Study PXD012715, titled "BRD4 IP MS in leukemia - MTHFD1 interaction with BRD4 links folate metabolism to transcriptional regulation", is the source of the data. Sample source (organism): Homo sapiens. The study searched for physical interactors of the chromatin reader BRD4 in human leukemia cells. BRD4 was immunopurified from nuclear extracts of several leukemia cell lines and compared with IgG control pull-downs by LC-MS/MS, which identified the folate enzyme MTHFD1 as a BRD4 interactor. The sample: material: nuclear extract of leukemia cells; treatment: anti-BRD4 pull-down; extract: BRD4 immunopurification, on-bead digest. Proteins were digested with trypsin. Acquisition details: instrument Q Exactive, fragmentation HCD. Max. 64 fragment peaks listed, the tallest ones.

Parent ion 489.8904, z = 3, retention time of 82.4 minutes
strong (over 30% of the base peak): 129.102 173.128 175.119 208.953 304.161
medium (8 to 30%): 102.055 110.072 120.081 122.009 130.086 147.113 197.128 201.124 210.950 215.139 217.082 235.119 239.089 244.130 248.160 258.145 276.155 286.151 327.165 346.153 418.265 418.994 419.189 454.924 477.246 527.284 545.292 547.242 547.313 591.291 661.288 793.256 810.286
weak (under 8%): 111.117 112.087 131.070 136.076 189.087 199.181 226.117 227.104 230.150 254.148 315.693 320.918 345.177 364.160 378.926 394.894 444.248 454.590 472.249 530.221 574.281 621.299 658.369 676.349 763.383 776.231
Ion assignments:
- E immonium, 102.055
- R-NH3 immonium, 112.087
- a2, 173.128
- y1, 175.119
- b2, 201.124
- y2-H2O, 286.151
- y2, 304.161
- internal KDT-H2O, 327.165
- internal KDT, 345.177
- y3, 419.189
- b4, 444.248
- b5-H2O, 527.284
- y4-NH3, 530.221
- b5, 545.292
- y4, 547.242
- b6, 658.369
- y5, 661.288
- y6-NH3, 793.256
- y6, 810.286
Potential peptides:
  SIKDTIC(mmts)NQDER 99%
Modifications: methylthio (MMTS) blocking on C7
Calculated monoisotopic mass: 1466.6494 Da
Precursor mass error: +0.0 ppm
Explained intensity: 39%
Bonds covered: 9 of 11
Protein's organism: Homo sapiens
Measured neutral mass: 1466.649 Da
Order taken from the database: S1-I2, K3-D4